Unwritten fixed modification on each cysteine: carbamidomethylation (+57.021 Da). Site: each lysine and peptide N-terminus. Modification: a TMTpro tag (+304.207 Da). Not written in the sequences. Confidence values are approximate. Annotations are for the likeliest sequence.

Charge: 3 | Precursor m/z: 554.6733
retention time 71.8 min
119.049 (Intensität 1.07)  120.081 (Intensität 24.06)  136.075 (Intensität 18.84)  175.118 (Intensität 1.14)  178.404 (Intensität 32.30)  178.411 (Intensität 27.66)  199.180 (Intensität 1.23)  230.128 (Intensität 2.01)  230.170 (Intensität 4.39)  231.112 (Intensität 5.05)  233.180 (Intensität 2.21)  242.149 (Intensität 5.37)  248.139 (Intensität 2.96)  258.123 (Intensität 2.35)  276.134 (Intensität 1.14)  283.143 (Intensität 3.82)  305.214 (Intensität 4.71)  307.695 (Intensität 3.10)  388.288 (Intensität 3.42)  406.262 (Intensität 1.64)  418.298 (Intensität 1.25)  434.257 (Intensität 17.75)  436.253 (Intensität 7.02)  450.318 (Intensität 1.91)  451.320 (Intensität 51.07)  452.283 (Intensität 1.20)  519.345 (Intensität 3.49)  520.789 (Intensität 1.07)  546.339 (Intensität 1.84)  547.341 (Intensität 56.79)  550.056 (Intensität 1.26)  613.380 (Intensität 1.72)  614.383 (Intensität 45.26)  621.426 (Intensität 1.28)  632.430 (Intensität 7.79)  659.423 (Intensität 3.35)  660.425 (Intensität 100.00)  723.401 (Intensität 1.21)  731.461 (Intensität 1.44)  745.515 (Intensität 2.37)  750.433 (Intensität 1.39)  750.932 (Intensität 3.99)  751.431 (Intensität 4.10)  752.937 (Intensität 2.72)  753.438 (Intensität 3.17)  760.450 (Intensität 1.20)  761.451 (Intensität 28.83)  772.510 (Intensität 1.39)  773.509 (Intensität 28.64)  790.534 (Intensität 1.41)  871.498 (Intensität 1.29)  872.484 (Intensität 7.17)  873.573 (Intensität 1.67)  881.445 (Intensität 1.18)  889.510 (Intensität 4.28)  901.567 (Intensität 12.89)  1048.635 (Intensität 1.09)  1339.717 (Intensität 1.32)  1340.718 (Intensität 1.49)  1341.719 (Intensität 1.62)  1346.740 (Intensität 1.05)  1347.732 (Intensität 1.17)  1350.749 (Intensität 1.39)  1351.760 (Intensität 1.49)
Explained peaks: [(660.425, "b3"), (547.341, "b2"), (451.320, "y1"), (614.383, "y2"), (761.451, "y3"), (773.509, "b4"), (120.081, "imm. F"), (136.075, "imm. Y"), (434.257, "b1"), (901.567, "b5"), (632.430, "a3"), (872.484, "y4-17"), (242.149, "int IQ"), (305.214, "intact tag"), (889.510, "y4"), (519.345, "a2"), (307.695, "y2^2"), (248.139, "int QF-28"), (745.515, "a4"), (873.573, "a5"), (406.262, "a1"), (871.498, "y4-18"), (276.134, "int QF"), (1048.635, "b6")]
Assignment: ELLIQFYK
Match probability: 0.99
Modifications: only the fixed ones
Calculated monoisotopic mass: 1661.0049 Da
Mass error: -4.1 ppm
Matched intensity: 75%
Bond coverage: 7 of 7
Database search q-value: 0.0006
Observed mass: 1660.998 Da

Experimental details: Species sampled: Homo sapiens. Proteolysis was carried out with trypsin. Fragmentation by HCD; spectra measured on Orbitrap Fusion Lumos.